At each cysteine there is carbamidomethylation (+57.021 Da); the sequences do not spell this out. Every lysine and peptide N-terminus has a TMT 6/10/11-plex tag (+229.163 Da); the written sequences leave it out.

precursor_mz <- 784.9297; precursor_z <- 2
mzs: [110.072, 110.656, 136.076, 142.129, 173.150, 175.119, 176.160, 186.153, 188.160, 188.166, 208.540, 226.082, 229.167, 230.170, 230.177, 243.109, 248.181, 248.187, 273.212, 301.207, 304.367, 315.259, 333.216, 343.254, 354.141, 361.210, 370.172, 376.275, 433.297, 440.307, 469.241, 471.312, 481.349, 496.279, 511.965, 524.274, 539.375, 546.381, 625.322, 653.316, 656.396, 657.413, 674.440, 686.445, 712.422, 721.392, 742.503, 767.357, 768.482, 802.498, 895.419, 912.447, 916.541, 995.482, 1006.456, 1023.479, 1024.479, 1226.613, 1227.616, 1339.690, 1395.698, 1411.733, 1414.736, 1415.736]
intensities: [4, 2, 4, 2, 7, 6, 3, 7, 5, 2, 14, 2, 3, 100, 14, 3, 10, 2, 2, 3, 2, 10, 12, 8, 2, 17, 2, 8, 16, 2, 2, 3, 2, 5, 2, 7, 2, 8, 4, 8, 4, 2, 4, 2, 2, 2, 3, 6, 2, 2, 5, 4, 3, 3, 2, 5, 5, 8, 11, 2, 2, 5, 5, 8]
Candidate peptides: {"MYENQQLGK": "almost certain"}
Modified residues: only the fixed ones; Precursor mass error: +0.9 ppm; Explained intensity: 54%; Cleavages seen: 8 of 8; Neutral mass: 1567.845 Da; Residues whose order the peaks leave open: none
Ion assignments: y1 +K 376.275; y2 +G 433.297; y3 +L 546.381; y4 +Q 674.440; y5 +Q 802.498; y6 +N 916.541; b1 +M 361.210; b2 +Y 524.274; b3 +E 653.316; b4 +N 767.357; b5 +Q 895.419; b6 +Q 1023.479; y4-NH3 657.413; b6-NH3 1006.456; a1 333.216; a2 496.279; a3 625.322; a6 995.482; immonium Y 136.076; whole tag 230.170; b6 M+1 1024.479

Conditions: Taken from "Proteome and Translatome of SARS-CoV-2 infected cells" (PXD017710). Origin (species): Homo sapiens. Conditions of this sample: run type: fraction series; material: cells; fraction: 4. Enzymatic digestion was performed using trypsin. These are HCD spectra acquired on Q Exactive HF.